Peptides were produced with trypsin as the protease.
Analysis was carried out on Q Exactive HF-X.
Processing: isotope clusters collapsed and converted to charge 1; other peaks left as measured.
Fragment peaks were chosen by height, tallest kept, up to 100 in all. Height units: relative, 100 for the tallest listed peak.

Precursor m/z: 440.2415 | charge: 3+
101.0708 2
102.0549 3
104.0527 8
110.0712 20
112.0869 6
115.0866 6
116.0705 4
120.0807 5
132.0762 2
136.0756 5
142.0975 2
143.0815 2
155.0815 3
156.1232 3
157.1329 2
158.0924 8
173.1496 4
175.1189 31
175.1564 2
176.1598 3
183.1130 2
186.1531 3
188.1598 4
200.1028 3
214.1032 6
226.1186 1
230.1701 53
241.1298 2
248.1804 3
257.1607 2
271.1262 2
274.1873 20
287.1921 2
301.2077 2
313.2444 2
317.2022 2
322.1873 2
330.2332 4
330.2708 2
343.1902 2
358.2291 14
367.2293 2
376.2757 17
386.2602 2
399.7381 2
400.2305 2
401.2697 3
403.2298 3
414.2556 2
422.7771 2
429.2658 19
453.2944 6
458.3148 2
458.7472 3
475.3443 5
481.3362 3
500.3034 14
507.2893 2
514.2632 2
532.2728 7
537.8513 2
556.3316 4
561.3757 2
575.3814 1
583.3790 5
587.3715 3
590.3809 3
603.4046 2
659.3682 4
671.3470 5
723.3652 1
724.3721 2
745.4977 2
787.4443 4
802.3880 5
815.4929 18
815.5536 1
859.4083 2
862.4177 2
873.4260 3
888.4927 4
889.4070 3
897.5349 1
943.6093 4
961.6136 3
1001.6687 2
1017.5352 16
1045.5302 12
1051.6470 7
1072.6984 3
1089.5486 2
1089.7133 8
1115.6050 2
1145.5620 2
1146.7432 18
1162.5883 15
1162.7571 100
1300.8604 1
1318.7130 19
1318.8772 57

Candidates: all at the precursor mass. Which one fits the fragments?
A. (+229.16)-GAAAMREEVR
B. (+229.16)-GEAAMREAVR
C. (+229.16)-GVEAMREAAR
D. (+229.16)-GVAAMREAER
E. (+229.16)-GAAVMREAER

(A)
How many b and y ions does each candidate match? 11 for A, 4 for B, 3 for C, 5 for D and 5 for E.

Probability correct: 0.99
Peak identities:
- 102.0549: immonium E
- 104.0527: immonium M
- 112.0869: immonium R-NH3
- 158.0924: y1-NH3
- 175.1189: y1
- 230.1701: intact tag
- 257.1607: y2-NH3
- 274.1873: y2
- 287.1921: b1
- 330.2332: a2
- 358.2291: b2
- 401.2697: a3
- 403.2298: y3
- 429.2658: b3
- 458.7472: b7++
- 500.3034: b4
- 514.2632: y4-H2O
- 532.2728: y4
- 671.3470: y5-NH3
- 787.4443: b6
- 802.3880: y6-NH3
- 873.4260: y7-NH3
- 1017.5352: a8
- 1045.5302: b8
- 1318.7130: precursor